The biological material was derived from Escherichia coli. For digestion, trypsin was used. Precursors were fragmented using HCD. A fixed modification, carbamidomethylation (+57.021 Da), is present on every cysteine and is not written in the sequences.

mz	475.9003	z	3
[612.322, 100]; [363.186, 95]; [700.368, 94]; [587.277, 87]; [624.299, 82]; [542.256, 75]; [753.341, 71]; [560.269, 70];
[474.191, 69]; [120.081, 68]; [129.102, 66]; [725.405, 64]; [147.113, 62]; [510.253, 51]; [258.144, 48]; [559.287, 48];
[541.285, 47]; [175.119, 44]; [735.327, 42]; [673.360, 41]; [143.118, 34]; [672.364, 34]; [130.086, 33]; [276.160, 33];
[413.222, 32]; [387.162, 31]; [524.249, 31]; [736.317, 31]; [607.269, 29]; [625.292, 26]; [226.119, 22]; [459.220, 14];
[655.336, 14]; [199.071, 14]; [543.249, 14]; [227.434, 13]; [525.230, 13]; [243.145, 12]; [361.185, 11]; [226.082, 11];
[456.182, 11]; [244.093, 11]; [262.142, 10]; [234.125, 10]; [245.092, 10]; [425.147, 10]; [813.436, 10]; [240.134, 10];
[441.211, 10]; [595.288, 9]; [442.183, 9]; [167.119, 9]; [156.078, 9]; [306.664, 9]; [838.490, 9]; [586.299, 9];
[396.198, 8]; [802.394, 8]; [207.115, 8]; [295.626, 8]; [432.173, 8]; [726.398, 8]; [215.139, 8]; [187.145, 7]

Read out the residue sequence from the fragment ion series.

The precursor has m/z 475.9003 and charge 3+, which gives a neutral mass of 1424.679 Da.

y series | from C-terminus | start H2O + H+ (19.018):
y1 147.113: +128.095 = K
y2 276.160: +129.047 = E
y3 363.186: +87.026 = S
y4 510.253: +147.067 = F
y5 624.299: +114.046 = N
y6 753.341: +129.042 = E
Spacing between the final y ion and MH+: 672.35 = a gap (residues unknown)

In the b series, reading runs from the N-terminus and begins at a proton (1.007):
b2 243.145: +242.138 = a gap consistent with E + L/I, or K + N
b4 459.220: +216.075 = a gap consistent with D + T, or E + S
b5 560.269: +101.049 = T
b6 673.360: +113.091 = L/I
b7 802.394: +129.034 = E

Reading, N- to C-terminus: [gap 242.138][gap 216.075]TLENFSEK (unresolved stretches are given as masses). L = Leu or Ile.

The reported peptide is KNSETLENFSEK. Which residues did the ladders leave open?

242.138 = KN (calculated 242.138)
216.075 = SE (calculated 216.075)
The peptide's calculated mass is 1424.678 Da.

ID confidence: 99%
Explained peaks: [(120.081, "immonium F"), (129.102, "y1-H2O"), (130.086, "y1-NH3"), (147.113, "y1"), (187.145, "internal TL-CO"), (215.139, "internal TL"), (226.082, "internal EN-H2O"), (226.119, "b2-NH3"), (243.145, "b2"), (244.093, "internal EN"), (258.144, "y2-H2O"), (276.160, "y2"), (363.186, "y3"), (432.173, "internal NSET"), (441.211, "b4-H2O"), (459.220, "b4"), (510.253, "y4"), (542.256, "b5-H2O"), (560.269, "b5"), (607.269, "y5-NH3"), (624.299, "y5"), (655.336, "b6-H2O"), (673.360, "b6"), (735.327, "y6-H2O"), (736.317, "y6-NH3"), (753.341, "y6"), (802.394, "b7")]